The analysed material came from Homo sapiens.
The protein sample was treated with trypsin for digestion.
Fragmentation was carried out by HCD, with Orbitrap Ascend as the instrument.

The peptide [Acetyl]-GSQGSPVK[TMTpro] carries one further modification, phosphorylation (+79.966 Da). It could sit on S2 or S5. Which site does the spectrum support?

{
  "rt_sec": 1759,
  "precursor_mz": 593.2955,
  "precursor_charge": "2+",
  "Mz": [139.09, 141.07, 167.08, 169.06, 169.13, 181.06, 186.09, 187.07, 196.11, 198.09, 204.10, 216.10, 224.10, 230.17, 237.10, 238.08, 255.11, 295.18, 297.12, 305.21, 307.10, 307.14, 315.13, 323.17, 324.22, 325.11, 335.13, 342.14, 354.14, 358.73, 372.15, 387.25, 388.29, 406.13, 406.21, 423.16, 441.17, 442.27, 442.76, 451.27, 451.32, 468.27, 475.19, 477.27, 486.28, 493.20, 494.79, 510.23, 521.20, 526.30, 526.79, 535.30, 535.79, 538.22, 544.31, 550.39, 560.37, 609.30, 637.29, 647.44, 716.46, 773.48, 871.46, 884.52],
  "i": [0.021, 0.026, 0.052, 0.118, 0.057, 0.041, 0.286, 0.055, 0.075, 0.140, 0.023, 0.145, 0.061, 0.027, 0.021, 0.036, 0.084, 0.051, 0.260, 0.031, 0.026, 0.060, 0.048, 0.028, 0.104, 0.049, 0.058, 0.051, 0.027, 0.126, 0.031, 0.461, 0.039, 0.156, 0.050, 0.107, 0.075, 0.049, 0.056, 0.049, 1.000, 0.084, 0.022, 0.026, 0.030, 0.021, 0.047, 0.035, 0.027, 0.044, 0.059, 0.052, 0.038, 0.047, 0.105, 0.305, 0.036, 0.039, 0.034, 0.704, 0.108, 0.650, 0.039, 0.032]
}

Fits S5, not S2: b2+ at 187.07, b3+ at 315.13 and y5+ at 871.46. Modified at S5: [Acetyl]-GSQGS[Phospho]PVK[TMTpro].

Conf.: almost certain, 99%
Identified fragments: [(451.32, "y1+"), (647.44, "y3+"), (773.48, "y5-H3PO4+"), (387.25, "y5-H3PO4++"), (550.39, "y2+"), (186.09, "internal QG"), (297.12, "b3-H2O+"), (216.10, "internal SQ"), (198.09, "internal SQ-H2O"), (358.73, "y4-H3PO4++"), (169.06, "b2-H2O+"), (716.46, "y4-H3PO4+"), (544.31, "p-H3PO4++"), (441.17, "b5-H3PO4+"), (187.07, "b2+"), (451.27, "y6-H3PO4++"), (315.13, "b3+"), (538.22, "b6-H3PO4+"), (494.79, "y7-H3PO4++"), (871.46, "y5+"), (637.29, "b7-H3PO4+"), (305.21, "tag ion"), (372.15, "b4+"), (354.14, "b4-H2O+")]